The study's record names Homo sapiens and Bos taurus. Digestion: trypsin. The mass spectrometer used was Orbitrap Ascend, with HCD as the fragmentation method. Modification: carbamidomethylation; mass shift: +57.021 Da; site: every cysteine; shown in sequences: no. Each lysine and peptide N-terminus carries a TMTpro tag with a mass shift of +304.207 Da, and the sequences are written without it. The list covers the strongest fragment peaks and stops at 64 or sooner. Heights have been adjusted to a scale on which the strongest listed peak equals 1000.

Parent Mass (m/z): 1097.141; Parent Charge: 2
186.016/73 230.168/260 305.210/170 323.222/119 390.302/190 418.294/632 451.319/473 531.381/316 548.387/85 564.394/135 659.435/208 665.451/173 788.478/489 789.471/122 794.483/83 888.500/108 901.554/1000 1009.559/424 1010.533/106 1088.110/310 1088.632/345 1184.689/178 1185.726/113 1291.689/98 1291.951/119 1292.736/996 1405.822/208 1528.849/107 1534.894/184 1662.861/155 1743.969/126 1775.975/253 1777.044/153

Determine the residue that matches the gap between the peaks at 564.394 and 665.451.
Measured gap 101.057 versus residue mass 101.048: a match to threonine (T).

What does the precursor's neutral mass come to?
The neutral mass is 2192.267 Da, from (m/z − 1.00728) × 2.

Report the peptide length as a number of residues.
It contains 14 residues.

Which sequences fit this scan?
ILQELPSVSQETLK, probability 99%

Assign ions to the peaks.
y1 (451.319) | y2 (564.394) | y3 (665.451) | y4 (794.483) | y6 (1009.559) | y9 (1292.736) | y10 (1405.822) | y11 (1534.894) | y13 (1775.975) | y13^2+ (888.500) | b1 (418.294) | b2 (531.381) | b3 (659.435) | b4 (788.478) | b5 (901.554) | b11 (1528.849) | a1 (390.302) | parent-NH3^2+ (1088.632) | tag ion (305.210)

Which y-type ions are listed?
y1, y2, y3, y4, y6, y9, y10, y11 and y13.

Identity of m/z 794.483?
The identity of the m/z 794.483 peak is y4: the last 4 residues (ETLK), charge 1+.